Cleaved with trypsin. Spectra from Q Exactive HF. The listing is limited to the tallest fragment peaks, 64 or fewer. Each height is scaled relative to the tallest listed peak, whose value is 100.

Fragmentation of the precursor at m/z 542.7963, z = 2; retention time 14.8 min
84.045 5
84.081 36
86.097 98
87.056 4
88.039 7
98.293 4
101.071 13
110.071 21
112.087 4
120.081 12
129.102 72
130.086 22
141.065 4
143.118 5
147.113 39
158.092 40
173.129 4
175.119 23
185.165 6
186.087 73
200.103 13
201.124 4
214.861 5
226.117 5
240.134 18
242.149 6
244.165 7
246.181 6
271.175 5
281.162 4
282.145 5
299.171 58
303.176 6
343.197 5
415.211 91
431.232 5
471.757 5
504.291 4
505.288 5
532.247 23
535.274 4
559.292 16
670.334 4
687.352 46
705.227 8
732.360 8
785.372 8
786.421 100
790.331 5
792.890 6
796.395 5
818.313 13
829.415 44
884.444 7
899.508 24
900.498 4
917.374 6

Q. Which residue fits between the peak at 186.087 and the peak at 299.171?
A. The residue matching the gap of 113.084 is leucine or isoleucine (L/I), residue mass 113.084.

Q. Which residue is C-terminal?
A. Arginine [R].

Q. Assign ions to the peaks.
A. 175.119 = y1 +R | 303.176 = y2 +Q | 431.232 = y3 +Q | 559.292 = y4 +Q | 687.352 = y5 +Q | 786.421 = y6 +V | 899.508 = y7 +I | 186.087 = b2 +NA | 299.171 = b3 +I | 670.334 = y5-NH3 | 281.162 = b3-H2O | 282.145 = b3-NH3 | 87.056 = a1 | 158.092 = a2 | 271.175 = a3 | 84.045 = imm Q-NH3 | 86.097 = imm L/I | 101.071 = imm Q | 112.087 = imm R-NH3

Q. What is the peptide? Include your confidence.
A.
1. NAIVQQQQR (firm)

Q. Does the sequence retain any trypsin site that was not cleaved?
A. Missed sites: 0.

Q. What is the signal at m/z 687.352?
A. That's y5 at m/z 687.352, in other words the last 5 residues (QQQQR), charge 1+.

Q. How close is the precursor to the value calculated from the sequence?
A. Calculation gives m/z 542.7965, hence an error of -0.4 ppm.

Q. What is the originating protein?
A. HTH psq-type domain-containing protein (A0A7M7J4C7), residues 1161 to 1169 (other genes whose proteins hold it: 17).